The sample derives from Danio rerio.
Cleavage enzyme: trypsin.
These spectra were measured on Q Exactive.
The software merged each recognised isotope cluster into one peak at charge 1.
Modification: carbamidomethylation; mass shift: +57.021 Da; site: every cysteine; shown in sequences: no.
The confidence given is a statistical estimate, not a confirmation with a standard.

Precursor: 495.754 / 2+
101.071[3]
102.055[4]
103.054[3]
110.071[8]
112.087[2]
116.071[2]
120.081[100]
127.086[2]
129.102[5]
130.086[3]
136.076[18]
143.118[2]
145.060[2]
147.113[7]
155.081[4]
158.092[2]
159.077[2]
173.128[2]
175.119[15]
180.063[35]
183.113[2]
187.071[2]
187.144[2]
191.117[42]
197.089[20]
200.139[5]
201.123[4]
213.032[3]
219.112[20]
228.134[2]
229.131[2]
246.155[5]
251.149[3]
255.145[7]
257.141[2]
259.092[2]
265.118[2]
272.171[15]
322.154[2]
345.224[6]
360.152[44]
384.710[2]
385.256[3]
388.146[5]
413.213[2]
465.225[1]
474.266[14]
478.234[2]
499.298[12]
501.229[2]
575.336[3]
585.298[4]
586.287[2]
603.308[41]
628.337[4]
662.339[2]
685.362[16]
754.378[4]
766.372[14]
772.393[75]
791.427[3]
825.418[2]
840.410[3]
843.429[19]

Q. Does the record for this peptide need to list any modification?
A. No modification to report.

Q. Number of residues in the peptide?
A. 9 residues long.

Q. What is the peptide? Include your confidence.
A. FASGENLPR
Estimated confidence: secure, 99%

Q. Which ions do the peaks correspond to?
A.
175.119	y1
272.171	y2
385.256	y3
499.298	y4
628.337	y5
685.362	y6
772.393	y7
843.429	y8
219.112	b2
158.092	y1-NH3
255.145	y2-NH3
754.378	y7-H2O
825.418	y8-H2O
413.213	y8-H2O++
191.117	a2
145.060	int(SG)
159.077	int(AS)
187.071	int(GE)
200.139	int(NL-CO)
228.134	int(NL)
388.146	int(SGEN)
102.055	Imm-E
112.087	Imm-R-NH3
120.081	Imm-F

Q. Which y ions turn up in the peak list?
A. y1, y2, y3, y4, y5, y6, y7 and y8.

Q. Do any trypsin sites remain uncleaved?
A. No.

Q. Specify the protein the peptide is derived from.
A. Apoptosis inhibitor 5 (api5, R4GDP5), residues 90 to 98.